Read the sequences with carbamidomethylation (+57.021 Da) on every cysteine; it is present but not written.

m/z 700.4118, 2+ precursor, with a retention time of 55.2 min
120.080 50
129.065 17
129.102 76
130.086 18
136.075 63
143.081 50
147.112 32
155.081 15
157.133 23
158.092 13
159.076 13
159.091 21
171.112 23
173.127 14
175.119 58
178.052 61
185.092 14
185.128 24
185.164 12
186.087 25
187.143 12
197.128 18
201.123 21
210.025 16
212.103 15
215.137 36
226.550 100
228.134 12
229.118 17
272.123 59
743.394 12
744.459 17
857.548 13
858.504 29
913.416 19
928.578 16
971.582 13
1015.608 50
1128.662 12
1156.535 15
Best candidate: AAEISAILKDQIK
Confidence: high, 99%
Formula: C62H110N16O20 | Observed mass: 1398.809 Da
Matched peaks: {"147.112": "y1", "744.459": "y6", "857.548": "y7", "928.578": "y8", "1015.608": "y9", "143.081": "b2", "272.123": "b3", "129.102": "y1-H2O", "130.086": "y1-NH3"}

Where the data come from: The digest was prepared with trypsin. Mass spectrometer: Orbitrap Exploris 480.